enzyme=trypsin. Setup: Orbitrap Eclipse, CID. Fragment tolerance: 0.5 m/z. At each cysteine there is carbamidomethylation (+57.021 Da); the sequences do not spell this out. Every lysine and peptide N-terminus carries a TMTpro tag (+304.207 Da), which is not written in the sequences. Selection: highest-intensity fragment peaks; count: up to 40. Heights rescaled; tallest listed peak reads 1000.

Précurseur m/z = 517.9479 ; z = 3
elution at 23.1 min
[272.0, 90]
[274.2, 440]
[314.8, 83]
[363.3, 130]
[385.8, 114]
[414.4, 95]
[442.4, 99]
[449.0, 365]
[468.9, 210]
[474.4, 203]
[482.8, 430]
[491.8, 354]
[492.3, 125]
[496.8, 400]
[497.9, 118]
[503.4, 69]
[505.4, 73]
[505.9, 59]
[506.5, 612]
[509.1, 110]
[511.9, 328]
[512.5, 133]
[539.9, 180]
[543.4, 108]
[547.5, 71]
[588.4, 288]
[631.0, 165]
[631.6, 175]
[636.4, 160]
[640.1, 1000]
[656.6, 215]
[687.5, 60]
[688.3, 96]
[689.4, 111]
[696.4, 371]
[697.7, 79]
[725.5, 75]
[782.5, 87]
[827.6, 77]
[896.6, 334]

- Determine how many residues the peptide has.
  Its length is 11 residues.

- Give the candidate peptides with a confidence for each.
  1) HTINGHNAEVR (99%)

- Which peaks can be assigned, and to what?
  274.2 y2
474.4 y4
588.4 y5
725.5 y6
363.3 y6^2
782.5 y7
896.6 y8
449.0 y8^2
505.4 y9^2
442.4 b1
543.4 b2
656.6 b3
385.8 b4^2
827.6 b5
482.8 b6^2
539.9 b7^2
640.1 b9^2
689.4 b10^2
631.0 b9-18^2
414.4 b5^2 or a1